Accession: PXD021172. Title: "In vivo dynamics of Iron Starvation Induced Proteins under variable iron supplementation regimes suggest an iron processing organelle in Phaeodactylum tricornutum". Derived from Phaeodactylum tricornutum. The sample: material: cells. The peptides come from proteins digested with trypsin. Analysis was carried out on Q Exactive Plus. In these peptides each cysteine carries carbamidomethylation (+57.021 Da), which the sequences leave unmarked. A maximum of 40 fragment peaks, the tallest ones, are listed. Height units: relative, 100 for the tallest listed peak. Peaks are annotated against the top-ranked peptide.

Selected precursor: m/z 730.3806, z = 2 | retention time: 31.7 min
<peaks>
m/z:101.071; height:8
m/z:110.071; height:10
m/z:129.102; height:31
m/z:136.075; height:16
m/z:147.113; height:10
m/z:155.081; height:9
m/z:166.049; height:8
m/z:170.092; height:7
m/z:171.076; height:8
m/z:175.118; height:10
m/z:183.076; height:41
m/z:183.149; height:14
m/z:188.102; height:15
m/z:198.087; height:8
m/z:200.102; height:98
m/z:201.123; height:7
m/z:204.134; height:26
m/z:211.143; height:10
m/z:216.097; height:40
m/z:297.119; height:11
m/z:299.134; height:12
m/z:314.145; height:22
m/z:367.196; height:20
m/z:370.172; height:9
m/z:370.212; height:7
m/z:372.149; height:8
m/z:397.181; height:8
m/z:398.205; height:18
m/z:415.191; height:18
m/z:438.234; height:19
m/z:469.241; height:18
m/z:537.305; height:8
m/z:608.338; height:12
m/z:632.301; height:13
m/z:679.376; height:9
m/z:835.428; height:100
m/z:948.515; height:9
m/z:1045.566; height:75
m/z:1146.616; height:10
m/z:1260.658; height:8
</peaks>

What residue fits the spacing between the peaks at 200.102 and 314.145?
The observed gap, 114.043, agrees with the residue mass of asparagine (N), 114.043.

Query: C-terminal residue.
Lysine, i.e. K.

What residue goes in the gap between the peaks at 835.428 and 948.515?
The residue matching the gap of 113.087 is leucine or isoleucine (L/I), residue mass 113.084.

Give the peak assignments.
y1 +K: 147.113
y2 +G: 204.134
y3 +Y: 367.196
y4 +A: 438.234
y5 +V: 537.305
y8 +PSN: 835.428
y9 +L: 948.515
y10 +P: 1045.566
y11 +T: 1146.616
y12 +N: 1260.658
b2 +AQ: 200.102
b3 +N: 314.145
b4 +T: 415.191
y1-H2O: 129.102
b2-NH3: 183.076
b3-NH3: 297.119
b4-H2O: 397.181
internal PL-CO: 183.149
internal NT-CO: 188.102
internal NT-H2O: 198.087
internal PL: 211.143
internal NT: 216.097
internal PSN: 299.134
internal PSNV: 398.205
internal PSNVA: 469.241
internal PLPSNV: 608.338
internal PSNVAY: 632.301
Q immonium: 101.071
Y immonium: 136.075

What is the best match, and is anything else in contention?
AQNTPLPSNVAYGK - 99%

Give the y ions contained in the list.
y1, y2, y3, y4, y5, y8, y9, y10, y11 and y12.

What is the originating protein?
Malate dehydrogenase (PTTT1_LOCUS14472, A0A8J9S640), residues 18 to 31.

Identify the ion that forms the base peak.
The annotation at m/z 835.428 is y8, which stands for the last 8 residues (PSNVAYGK), charge 1+.

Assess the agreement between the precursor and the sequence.
The m/z calculates to 730.3806, so the error is 0.0 ppm.